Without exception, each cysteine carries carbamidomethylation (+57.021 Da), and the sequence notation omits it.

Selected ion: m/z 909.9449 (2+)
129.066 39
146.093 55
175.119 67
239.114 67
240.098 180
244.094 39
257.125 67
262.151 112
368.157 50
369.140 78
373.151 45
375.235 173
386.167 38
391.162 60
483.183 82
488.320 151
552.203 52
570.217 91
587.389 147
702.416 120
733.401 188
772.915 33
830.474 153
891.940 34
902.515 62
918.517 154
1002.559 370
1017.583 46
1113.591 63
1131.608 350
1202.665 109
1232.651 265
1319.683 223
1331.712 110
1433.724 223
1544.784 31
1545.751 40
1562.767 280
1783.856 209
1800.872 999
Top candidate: QQENSTETAQDVILSR, high, 99%
Modified residues: none; Molecular formula: C73H123N23O31; Error: -0.2 ppm; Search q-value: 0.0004; Protein match: SEC-C domain-containing protein (HWQ14_16325, A0A7H8UI14); Location: 443-458; Precursor neutral mass: 1817.875 Da; Order not fixed by the main ion series: T8-A9
What each peak is: 1002.559 = y9, 1131.608 = y10, 1562.767 = y14, 1232.651 = y11, 1319.683 = y12, 1433.724 = y13, 240.098 = b2-NH3, 375.235 = y3, 830.474 = y7, 488.320 = y4, 587.389 = y5, 702.416 = y6, 262.151 = y2, 570.217 = b5-NH3, 483.183 = b4-NH3, 369.140 = b3-NH3, 257.125 = b2, 175.119 = y1, 239.114 = b2-H2O, 1113.591 = y10-H2O, 368.157 = b3-H2O, 1545.751 = y14-NH3, 244.094 = int EN, 386.167 = b3

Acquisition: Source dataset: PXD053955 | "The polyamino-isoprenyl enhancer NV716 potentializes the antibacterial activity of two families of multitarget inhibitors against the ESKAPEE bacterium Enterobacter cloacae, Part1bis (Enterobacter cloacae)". Derived from Enterobacter cloacae. Experimental condition: strain: ATCC 23355; material: cell lysate; extract: streptavidin enrichment of click-labelled proteins. The sample was digested using trypsin. MS used: Q Exactive Plus. Fragments with a clear isotope pattern were recalculated as singly charged ions.